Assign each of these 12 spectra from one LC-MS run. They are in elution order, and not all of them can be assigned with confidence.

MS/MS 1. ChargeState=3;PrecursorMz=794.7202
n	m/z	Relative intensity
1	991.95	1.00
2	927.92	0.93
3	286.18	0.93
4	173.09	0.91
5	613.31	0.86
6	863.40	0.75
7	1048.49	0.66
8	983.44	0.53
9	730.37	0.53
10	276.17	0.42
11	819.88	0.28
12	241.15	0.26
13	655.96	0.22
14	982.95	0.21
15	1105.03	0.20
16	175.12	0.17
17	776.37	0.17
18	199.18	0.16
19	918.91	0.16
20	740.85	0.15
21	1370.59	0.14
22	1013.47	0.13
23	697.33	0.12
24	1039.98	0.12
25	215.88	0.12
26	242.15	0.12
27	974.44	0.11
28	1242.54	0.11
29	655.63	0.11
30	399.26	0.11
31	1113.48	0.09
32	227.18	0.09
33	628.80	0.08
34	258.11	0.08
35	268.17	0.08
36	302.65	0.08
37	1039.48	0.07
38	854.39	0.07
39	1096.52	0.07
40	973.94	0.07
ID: TALLQESSASHSRPSTDHAETR isolated at M+1 (99%)
Elemental formula: C96H157N33O38 | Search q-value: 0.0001 | Order taken from the database: T1-A2, S12-R13, P14-D17, H18-E20
What each peak is: y18²⁺ 991.95; y17²⁺ 927.92; b3 286.18; b2 173.09; y5 613.31; y16²⁺ 863.40; y19²⁺ 1048.49; y18-NH3²⁺ 983.44; y2 276.17; y15²⁺ 819.88; y18-H2O²⁺ 982.95; y20²⁺ 1105.03; y1 175.12; y14²⁺ 776.37; internal LL-CO 199.18; y17-H2O²⁺ 918.91; y13²⁺ 740.85; y9 1013.47; y12²⁺ 697.33; y19-NH3²⁺ 1039.98; internal LQ 242.15; b4 399.26; internal LL 227.18; y11²⁺ 628.80; internal QE 258.11; b3-H2O 268.17; y19-H2O²⁺ 1039.48; y16-H2O²⁺ 854.39; y20-NH3²⁺ 1096.52

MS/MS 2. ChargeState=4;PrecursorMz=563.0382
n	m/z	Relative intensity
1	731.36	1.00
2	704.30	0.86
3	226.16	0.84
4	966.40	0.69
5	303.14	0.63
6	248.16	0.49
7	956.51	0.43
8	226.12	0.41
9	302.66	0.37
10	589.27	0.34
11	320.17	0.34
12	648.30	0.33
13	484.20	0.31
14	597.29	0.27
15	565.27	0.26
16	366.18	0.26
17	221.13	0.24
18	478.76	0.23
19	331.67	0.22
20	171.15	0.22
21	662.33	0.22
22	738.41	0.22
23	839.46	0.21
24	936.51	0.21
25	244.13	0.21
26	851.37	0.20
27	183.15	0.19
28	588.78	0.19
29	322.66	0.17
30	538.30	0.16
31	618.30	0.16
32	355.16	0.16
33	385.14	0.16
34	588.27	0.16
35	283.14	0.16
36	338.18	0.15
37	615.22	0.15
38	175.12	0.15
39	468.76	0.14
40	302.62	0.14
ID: YRPGDDFDKVVPKPQEETK isolated at M+1 (99%)
Elemental formula: C100H154N26O33 | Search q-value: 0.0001 | Order taken from the database: Y1-R2, P3-D5, K9-V10, P12-K13, P14-E17, T18-K19
What each peak is: y6 731.36; b6 704.30; internal PK 226.16; b8 966.40; b2-NH3 303.14; y2 248.16; y8 956.51; internal PQ 226.12; b5 589.27; b2 320.17; internal PQEE 484.20; b10²⁺ 597.29; y6²⁺ 366.18; y8²⁺ 478.76; internal DK 244.13; b7 851.37; b10-H2O²⁺ isotope 588.78; internal PQE 355.16; internal PGDD 385.14; b10-H2O²⁺ 588.27

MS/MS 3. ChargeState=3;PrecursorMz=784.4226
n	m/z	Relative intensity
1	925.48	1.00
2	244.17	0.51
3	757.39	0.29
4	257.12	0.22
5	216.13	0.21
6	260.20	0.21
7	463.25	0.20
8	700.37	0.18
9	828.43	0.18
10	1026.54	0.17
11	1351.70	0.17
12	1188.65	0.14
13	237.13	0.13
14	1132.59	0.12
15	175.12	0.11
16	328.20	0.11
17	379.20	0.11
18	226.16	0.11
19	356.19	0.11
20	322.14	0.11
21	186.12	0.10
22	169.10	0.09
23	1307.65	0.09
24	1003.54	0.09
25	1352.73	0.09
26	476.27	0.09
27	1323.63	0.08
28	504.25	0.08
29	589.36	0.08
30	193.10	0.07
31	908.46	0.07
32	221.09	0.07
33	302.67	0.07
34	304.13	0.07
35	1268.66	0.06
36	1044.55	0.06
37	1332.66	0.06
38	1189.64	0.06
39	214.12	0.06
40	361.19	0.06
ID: AANVQSGIKLENVTPAGPVSQNR isolated at M+1 (90%)
Elemental formula: C99H168N32O34 | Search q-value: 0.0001 | Order taken from the database: A1-N3, Q5-V13, P18-V19, S20-N22
What each peak is: y9 925.48; y7 757.39; b3 257.12; y9²⁺ 463.25; y6 700.37; y8 828.43; y10 1026.54; y1 175.12; a4 328.20; y7²⁺ 379.20; b4 356.19; internal NV-CO 186.12; internal PA 169.10; y4 504.25; y9-NH3 908.46; internal NV 214.12

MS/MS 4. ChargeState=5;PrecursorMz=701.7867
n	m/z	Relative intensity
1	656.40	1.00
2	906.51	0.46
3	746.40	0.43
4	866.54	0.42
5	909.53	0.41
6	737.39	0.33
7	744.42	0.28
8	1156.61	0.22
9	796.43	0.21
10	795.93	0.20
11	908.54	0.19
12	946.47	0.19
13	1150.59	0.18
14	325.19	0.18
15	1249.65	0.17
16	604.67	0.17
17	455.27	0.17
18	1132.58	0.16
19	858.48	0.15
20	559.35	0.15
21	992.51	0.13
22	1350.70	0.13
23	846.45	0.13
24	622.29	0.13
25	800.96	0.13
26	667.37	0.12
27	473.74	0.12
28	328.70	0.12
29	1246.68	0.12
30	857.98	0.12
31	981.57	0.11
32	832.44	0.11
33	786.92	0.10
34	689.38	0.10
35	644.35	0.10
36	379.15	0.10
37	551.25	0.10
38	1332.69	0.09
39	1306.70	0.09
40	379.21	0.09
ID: NVKPVAGPLREGDASVTPNIAGLHQDPLPPTTIK isolated at M+2 (90%)
Elemental formula: C155H256N44O48 | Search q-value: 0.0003 | Order taken from the database: N1-D13, A14-S15, A21-L23, H24-Q25, P27-L28, P30-K34
What each peak is: y6 656.40; y17²⁺ 906.51; b15²⁺ 746.40; y8 866.54; b15-H2O²⁺ 737.39; y14²⁺ 744.42; b16²⁺ isotope 796.43; b16²⁺ 795.93; b3-NH3 325.19; y17³⁺ 604.67; y16²⁺ isotope 858.48; y5 559.35; b17²⁺ 846.45; y15²⁺ 800.96; b13²⁺ 667.37; y6²⁺ 328.70; y11 1246.68; y16²⁺ 857.98; y9 981.57; internal LHQ 379.21

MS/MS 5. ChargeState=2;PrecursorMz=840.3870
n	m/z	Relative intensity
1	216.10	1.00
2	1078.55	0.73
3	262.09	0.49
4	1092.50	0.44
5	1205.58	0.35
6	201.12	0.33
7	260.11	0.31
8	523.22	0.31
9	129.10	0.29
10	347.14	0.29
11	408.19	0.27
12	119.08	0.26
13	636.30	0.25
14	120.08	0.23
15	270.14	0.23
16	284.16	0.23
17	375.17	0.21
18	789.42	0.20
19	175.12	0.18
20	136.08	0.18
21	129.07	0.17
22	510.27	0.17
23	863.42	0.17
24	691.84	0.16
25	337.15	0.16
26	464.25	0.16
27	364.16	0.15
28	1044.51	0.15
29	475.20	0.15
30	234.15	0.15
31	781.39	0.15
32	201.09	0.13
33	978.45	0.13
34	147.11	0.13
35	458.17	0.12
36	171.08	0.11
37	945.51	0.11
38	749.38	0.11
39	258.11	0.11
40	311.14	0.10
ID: TNMQINDNLLDACSK (99%)
Elemental formula: C67H114N20O26S2 | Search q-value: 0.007 | Order taken from the database: T1-N2
What each peak is: b2 216.10; internal ACS 262.09; y10 1092.50; y11 1205.58; internal MQ 260.11; y5 523.22; y1-H2O 129.10; b3 347.14; y4 408.19; y6 636.30; y8 863.42; y3 337.15; b4 475.20; y2 234.15; y9 978.45; y1 147.11; b4-NH3 458.17; y7 749.38

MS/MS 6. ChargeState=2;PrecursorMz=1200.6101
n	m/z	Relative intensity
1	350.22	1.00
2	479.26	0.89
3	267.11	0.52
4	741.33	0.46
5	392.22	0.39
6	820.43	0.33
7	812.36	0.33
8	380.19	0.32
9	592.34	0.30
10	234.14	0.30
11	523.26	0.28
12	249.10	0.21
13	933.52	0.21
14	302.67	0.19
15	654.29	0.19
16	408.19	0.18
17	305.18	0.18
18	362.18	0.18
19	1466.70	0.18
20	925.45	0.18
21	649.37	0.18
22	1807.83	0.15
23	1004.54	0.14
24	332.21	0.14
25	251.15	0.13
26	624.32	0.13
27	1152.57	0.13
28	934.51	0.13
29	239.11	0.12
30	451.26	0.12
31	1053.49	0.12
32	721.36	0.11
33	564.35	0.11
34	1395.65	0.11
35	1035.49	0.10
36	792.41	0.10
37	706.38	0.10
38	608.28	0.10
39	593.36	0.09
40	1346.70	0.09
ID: VLHELGGNIANEVQLASMMSASK isolated at M+1 (99%)
Elemental formula: C101H171N29O34S2 | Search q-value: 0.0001 | Order taken from the database: V1-H3, N11-E12, S22-K23
What each peak is: b3 350.22; b4 479.26; internal HE 267.11; y7 741.33; y4 392.22; b8 820.43; y8 812.36; internal LHE 380.19; b5 592.34; y2 234.14; y5 523.26; internal HE-H2O 249.10; b9 933.52; y6 654.29; y3 305.18; internal LHE-H2O 362.18; y14 1466.70; y9 925.45; b6 649.37; b10 1004.54; b3-H2O 332.21; internal LH 251.15; b12²⁺ 624.32; y11 1152.57; internal HE-CO 239.11; a4 451.26; y10 1053.49; a5 564.35; y13 1395.65; y10-H2O 1035.49; b7 706.38; b13 1346.70

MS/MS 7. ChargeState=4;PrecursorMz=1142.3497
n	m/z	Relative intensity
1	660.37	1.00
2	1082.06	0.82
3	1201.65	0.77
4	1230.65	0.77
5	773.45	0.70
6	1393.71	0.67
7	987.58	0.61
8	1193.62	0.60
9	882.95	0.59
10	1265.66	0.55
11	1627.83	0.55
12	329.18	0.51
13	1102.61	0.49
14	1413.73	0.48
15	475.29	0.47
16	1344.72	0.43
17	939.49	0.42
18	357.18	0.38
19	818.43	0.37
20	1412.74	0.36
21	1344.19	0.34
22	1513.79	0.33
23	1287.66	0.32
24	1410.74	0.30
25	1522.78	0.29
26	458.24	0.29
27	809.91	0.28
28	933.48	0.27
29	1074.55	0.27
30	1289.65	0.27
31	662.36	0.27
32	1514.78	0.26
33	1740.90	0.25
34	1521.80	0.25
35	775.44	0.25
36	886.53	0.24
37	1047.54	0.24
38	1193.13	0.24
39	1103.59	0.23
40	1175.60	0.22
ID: SLGAFLNLREEYKNELLGDPVISQHLNTFYDTLLGQNLTK isolated at M+2 (99%)
Elemental formula: C206H323N53O64 | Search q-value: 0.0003 | Order taken from the database: S1-A4, F5-E11, G18-D19, P20-V21, I22-Q24, G35-Q36, N37-K40
What each peak is: y6 660.37; b19²⁺ 1082.06; y21²⁺ 1201.65; b11 1230.65; y7 773.45; b12 1393.71; y9 987.58; b15²⁺ 882.95; y11 1265.66; y14 1627.83; b4 329.18; y10 1102.61; y12 isotope 1413.73; y4 475.29; b16²⁺ 939.49; internal NEL 357.18; b14²⁺ 818.43; y12 1412.74; b24²⁺ 1344.19; y13 1513.79; y23²⁺ 1287.66; b5-H2O 458.24; b14-NH3²⁺ 809.91; internal PVISQH 662.36; y15 1740.90; b13 1521.80; y8 886.53; y21-NH3²⁺ 1193.13; y19²⁺ 1103.59

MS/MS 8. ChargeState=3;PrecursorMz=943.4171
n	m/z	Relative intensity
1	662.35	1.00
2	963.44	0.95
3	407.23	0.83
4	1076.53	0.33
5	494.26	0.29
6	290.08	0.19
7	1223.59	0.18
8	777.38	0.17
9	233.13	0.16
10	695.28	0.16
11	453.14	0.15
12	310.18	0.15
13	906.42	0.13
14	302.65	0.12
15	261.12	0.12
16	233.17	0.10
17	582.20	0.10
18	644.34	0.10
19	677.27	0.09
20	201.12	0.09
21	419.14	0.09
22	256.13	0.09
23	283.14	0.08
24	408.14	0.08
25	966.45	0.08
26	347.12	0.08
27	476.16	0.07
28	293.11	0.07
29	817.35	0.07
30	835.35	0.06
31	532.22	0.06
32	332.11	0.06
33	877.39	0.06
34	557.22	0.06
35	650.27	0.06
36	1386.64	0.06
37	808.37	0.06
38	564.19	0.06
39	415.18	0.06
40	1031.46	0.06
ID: ISSDEYLSAWC(cam)EYFLGEDPASPYK isolated at M+1 (99%)
Elemental formula: C129H179N27O43S | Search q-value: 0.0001 | Order taken from the database: I1-S2, S3-E5, S8-A9, W10-E12, P19-A20, Y23-K24
What each peak is: y6 662.35; y9 963.44; y3 407.23; y10 1076.53; y4 494.26; internal C(cam)E 290.08; y11 1223.59; y7 777.38; internal PY-CO 233.13; b6 695.28; internal C(cam)EY 453.14; y2 310.18; y8 906.42; internal PY 261.12; y6-H2O 644.34; b6-H2O 677.27; b2 201.12; internal SSDE 419.14; internal PAS 256.13; internal DEY 408.14; b9 966.45; internal WC(cam) 347.12; internal WC(cam)E 476.16; internal EY 293.11; b5 532.22; internal SDE 332.11; b8-H2O 877.39; y12 1386.64; b7 808.37; internal LGED 415.18

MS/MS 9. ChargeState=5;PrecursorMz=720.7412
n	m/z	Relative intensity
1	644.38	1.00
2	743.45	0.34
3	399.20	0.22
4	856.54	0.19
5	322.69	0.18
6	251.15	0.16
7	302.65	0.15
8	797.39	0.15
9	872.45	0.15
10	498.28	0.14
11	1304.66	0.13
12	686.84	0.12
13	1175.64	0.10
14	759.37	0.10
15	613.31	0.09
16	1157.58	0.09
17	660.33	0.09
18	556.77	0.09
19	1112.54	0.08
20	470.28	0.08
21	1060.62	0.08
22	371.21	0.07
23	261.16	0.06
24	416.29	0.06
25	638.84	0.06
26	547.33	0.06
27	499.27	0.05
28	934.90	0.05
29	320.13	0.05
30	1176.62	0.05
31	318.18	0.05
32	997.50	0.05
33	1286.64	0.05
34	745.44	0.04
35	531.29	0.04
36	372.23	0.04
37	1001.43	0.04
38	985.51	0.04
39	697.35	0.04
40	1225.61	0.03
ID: LHPMFADGQQQDSHEFLMIFLDSLHEELNR isolated at M+2 (60%); else LHPMFADGQ(deam)QQDSHEFLMIFLDSLHEELNR isolated at M+1 (10%); else LHPMFADGQQ(deam)QDSHEFLMIFLDSLHEELNR isolated at M+1 (10%); else LHPMFADGQQQ(deam)DSHEFLMIFLDSLHEELNR isolated at M+1 (10%)
Deamidation and a 13C precursor both add about 1 Da.
What each peak is, assuming the first: b2 251.15; y6 797.39; y11²⁺ 686.84; y10²⁺ 613.31; y5 660.33; y9²⁺ 556.77; y9 1112.54; b16²⁺ 934.90; y8 997.50; y4 531.29; b6 697.35; y10 1225.61

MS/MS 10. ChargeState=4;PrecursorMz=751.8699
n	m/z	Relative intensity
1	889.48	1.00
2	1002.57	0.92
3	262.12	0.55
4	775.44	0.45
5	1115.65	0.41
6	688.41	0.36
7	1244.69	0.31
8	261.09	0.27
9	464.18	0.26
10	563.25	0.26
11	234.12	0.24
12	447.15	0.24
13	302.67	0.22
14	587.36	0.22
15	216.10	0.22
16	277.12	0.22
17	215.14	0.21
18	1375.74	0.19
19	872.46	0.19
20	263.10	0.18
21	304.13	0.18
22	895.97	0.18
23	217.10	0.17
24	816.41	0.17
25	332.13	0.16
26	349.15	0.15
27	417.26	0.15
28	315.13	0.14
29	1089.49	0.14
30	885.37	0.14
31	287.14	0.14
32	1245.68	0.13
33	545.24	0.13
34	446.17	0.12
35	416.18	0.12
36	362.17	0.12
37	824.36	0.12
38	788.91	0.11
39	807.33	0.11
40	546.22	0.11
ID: SNFDVFNFELTNAEMEILNSTGLNKR isolated at M+1 (99%)
Elemental formula: C131H203N35O44S | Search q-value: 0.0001 | Order taken from the database: S1-F3, F6-N7, F8-E14, G22-L23, N24-R26
What each peak is: y8 889.48; y9 1002.57; internal NF 262.12; y7 775.44; y10 1115.65; y6 688.41; y11 1244.69; internal EM 261.09; b4 464.18; b5 563.25; internal NF-CO 234.12; b4-NH3 447.15; y5 587.36; internal TN 216.10; internal FE 277.12; internal LT 215.14; y12 1375.74; y8-NH3 872.46; b3-NH3 332.13; b3 349.15; y3 417.26; internal NAE 315.13; internal TNA 287.14; b5-H2O 545.24; b4-H2O 446.17; internal TNAE 416.18; internal FDV 362.17; b7 824.36; b7-NH3 807.33; b5-NH3 546.22

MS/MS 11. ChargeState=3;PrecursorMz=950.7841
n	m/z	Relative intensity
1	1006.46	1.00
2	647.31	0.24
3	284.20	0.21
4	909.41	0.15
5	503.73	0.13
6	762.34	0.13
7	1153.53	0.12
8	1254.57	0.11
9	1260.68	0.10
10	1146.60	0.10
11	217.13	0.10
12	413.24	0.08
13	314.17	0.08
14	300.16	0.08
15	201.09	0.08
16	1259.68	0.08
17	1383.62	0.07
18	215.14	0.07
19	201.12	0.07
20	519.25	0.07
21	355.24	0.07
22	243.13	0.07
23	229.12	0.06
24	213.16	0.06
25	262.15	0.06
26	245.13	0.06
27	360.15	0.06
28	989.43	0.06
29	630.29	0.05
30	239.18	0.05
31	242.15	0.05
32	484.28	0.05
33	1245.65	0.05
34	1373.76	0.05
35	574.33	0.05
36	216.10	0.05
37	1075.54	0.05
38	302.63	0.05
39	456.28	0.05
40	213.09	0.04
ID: GILAEFDYDLNTLETFPFDQSQER isolated at M+2 (90%)
Elemental formula: C128H186N30O44 | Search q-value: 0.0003 | Order taken from the database: G1-L3, F6-L13, S21-R24
What each peak is: y8 1006.46; y5 647.31; b3 284.20; y7 909.41; y8²⁺ 503.73; y6 762.34; y9 1153.53; y10 1254.57; internal FP-CO 217.13; internal LAE 314.17; internal AE 201.09; y11 1383.62; internal TL 215.14; internal DL-CO 201.12; y4 519.25; b4 355.24; internal LE 243.13; internal DL 229.12; internal FP 245.13; internal PFD 360.15; y8-NH3 989.43; y5-NH3 630.29; b5 484.28; internal NT 216.10; a5 456.28

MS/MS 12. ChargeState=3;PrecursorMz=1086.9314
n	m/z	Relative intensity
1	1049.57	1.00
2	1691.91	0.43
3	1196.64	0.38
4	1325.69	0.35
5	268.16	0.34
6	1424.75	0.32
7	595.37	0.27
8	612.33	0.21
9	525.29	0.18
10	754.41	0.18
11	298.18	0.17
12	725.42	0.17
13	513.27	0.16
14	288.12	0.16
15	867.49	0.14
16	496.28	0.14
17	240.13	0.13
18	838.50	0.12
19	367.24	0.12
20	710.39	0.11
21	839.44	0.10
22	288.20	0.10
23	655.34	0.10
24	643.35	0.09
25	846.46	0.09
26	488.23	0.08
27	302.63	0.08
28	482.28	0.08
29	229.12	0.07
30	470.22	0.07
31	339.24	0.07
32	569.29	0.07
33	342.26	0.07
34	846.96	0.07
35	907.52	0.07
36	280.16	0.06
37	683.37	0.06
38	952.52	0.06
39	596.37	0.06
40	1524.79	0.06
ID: AAPLSSQVILSLTADVPAVVEFPIEDLGHIR isolated at M+1 (99%)
Elemental formula: C148H241N37O45 | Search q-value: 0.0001 | Order taken from the database: A1-P3, L4-Q7, L10-V16, P17-V19, G28-H29, I30-R31
What each peak is: y9 1049.57; y15 1691.91; y10 1196.64; y11 1325.69; internal VPA 268.16; y12 1424.75; y5 595.37; internal PLSSQV 612.33; y9²⁺ 525.29; b8 754.41; internal PLS 298.18; internal PLSSQ 513.27; internal TAD 288.12; b9 867.49; internal PAVVE 496.28; b3 240.13; y6 710.39; y7 839.44; y2 288.20; b7 655.34; internal PAVVEF 643.35; y15²⁺ 846.46; y4 482.28; internal VE 229.12; internal PLS-H2O 280.16; y8 952.52

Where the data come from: The origin of the sample is Echinococcus multilocularis. Experimental condition: material: metacestode vesicle tissue; method: nanoLC C18, Q Exactive, data-dependent label-free. Proteolysis was carried out with trypsin. Fragmented by HCD.